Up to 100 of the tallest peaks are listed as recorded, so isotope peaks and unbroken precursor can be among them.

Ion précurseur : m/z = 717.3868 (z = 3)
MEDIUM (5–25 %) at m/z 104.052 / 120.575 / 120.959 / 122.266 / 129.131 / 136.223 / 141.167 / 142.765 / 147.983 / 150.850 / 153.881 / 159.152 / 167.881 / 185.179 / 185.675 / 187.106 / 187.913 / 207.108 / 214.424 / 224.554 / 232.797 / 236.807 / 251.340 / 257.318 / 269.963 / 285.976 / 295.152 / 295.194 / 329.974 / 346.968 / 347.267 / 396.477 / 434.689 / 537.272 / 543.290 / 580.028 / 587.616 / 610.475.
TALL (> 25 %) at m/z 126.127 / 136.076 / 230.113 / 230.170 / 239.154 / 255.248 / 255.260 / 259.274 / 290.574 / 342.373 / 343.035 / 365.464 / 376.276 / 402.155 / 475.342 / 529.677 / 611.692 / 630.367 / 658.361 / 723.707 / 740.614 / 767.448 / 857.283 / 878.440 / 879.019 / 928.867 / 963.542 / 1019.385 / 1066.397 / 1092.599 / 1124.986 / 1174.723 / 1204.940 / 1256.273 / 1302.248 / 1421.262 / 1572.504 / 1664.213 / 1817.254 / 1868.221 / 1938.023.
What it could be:
- [TMT6plex]-ELGEYGITQYYEVK[TMT6plex] [high]
Formula: C94[13C]8H154N18[15N]2O30; Precursor mass error: +1.7 ppm; Bonds covered: 5 of 13; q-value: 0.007; From protein: aldehyde dehydrogenase (NAD(+)) (MGAL_10B092380B, A0A8B6DV58); Residues: 303-316; Protein's organism: Mytilus galloprovincialis; Neutral mass: 2149.139 Da
Peak identities: 126.127 is reporter | 129.131 is reporter | 136.076 is immonium Y | 230.170 is cleaved tag | 376.276 is y1 | 475.342 is y2 | 630.367 is a4 | 658.361 is b4 | 767.448 is y4 | 878.440 is b6

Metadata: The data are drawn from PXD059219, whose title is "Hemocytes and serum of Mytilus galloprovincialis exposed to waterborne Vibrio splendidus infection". Material from Mytilus galloprovincialis was analysed. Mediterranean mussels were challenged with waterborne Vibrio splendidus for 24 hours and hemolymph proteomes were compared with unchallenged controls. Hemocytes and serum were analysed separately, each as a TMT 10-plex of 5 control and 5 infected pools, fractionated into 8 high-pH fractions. Hemolymph pools centrifuged into hemocytes and serum; urea/thiourea/CHAPS lysis, acetone precipitation, TCEP/IAA, trypsin digestion; TMT-10plex labelling (5 control, 5 infected), high-pH reversed-phase fractionation into 8 fractions; nanoLC-MS/MS on LTQ-Orbitrap Elite. Sample conditions: run type: fraction series; material: hemocytes; tmt mix: 5 control and 5 Vibrio splendidus infected pools; fraction: high pH fraction 4. Proteolytic enzyme: trypsin. What were the spectra measured on? LTQ Orbitrap Elite.